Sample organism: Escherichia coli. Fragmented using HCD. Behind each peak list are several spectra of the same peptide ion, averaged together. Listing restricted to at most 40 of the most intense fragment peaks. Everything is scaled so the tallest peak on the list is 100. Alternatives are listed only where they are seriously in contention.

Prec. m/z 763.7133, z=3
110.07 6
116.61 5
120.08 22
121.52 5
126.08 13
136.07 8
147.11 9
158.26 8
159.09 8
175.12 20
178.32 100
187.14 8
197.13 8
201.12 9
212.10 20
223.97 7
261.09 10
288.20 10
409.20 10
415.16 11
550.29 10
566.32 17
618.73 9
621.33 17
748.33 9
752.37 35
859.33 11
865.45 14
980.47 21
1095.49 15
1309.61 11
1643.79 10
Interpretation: GALPNIPGMELTDN[+0.9840]LMAFVER [good, 90%]
Mods: deamidation on N14
Chemical formula: C100H161N25O32S2
Calculated monoisotopic mass: 2288.1181 Da
Matched intensity: 38%
Bond coverage: 8 of 20
From protein: Mannitol-1-phosphate 5-dehydrogenase (mtlD, P09424)
Position in protein: 191-211
Assigned peaks: 752.37 y6+, 120.08 immonium F, 980.47 b10+, 175.12 y1+, 566.32 b6+, 621.33 y5+, 1095.49 y9+, 865.45 y7+, 415.16 internal PGME, 550.29 y4+